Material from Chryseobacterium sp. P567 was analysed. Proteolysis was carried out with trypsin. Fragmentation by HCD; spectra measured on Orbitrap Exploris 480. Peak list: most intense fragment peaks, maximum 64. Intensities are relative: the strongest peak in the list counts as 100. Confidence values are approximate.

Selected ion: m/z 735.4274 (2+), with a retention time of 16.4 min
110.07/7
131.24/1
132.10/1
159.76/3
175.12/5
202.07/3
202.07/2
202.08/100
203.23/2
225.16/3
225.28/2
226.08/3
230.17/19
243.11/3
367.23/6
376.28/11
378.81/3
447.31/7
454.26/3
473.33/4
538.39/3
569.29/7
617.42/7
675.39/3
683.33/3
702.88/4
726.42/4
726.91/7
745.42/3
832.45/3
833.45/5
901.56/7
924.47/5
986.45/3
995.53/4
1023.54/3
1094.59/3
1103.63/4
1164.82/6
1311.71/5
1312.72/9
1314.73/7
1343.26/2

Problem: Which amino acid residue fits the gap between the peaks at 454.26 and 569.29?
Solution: Observed difference: 115.03. Matching residue: aspartate (D). Residue mass: 115.03.

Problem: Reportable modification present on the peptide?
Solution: Yes, report a TMT 6/10/11-plex tag on the N-terminus and a TMT 6/10/11-plex tag on K10.

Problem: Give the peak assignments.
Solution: 110.07 -> immonium H, 230.17 -> tag ion, 367.23 -> b1, 376.28 -> y1, 447.31 -> y2, 454.26 -> b2, 569.29 -> b3, 617.42 -> y4, 683.33 -> b4, 726.42 -> prec-H2O++, 726.91 -> prec-NH3++, 901.56 -> y7, 924.47 -> b7, 1023.54 -> b8, 1094.59 -> b9, 1103.63 -> y9

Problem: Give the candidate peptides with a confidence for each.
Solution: (+229.16)-HSDNGLAVAK(+229.16) (prob. 99%)

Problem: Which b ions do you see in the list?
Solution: b1, b2, b3, b4, b7, b8 and b9.

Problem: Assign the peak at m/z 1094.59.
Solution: m/z: 1094.59 | Ion: b9 | Description: the first 9 residues (HSDNGLAVA), charge 1+

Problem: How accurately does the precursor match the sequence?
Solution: We calculate m/z 735.4275, so the error is -0.1 ppm.